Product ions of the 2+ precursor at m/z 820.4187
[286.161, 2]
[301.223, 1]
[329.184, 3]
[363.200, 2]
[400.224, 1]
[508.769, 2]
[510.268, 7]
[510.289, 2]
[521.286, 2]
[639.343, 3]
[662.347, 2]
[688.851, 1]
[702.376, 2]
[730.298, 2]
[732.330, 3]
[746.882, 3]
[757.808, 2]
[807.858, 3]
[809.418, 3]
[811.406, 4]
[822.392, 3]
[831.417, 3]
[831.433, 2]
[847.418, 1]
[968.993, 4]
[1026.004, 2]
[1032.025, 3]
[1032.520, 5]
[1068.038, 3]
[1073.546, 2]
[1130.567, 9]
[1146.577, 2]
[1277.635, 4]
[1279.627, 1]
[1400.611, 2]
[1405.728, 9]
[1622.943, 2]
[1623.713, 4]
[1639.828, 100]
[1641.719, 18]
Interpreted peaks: y6 (702.376), y7 (831.417), y9 (1073.546), y10 (1130.567), y11 (1277.635), y12 (1405.728), y13++ (746.882), b3 (363.200), b4 (510.268), b7 (809.418), parent-H2O++ (811.406), parent (1639.828)
First choice: FSKFGEIEEVELGR (prob. 0.99)
Modified residues: none
Calculated monoisotopic mass: 1638.8253 Da
Precursor mass error: -1.5 ppm
Intensity explained: 65%
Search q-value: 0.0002
Protein match: Dihydrolipoyllysine-residue acetyltransferase component of pyruvate dehydrogenase complex (aceF, P06959)
Taxon: Escherichia coli
Measured neutral mass: 1638.823 Da
Residues the ladder does not order: E6-I7, E9-R14

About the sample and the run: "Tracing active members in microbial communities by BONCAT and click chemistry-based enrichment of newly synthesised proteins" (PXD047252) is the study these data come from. The study's record names Saccharomyces cerevisiae and Escherichia coli str. K-12 substr. W3110. Ball-mill lysis, acetone or methanol/chloroform protein extraction, click-chemistry biotin tagging, enrichment on amino acid-blocked streptavidin beads with DTT elution, FASP tryptic digestion; nanoLC timsTOF Pro in PASEF mode. Sample details: extract: newly synthesised protein eluate (amino acid-blocked streptavidin beads). Digestion was done with trypsin. Mass spectrometer: Bruker Daltonics timsTOF series.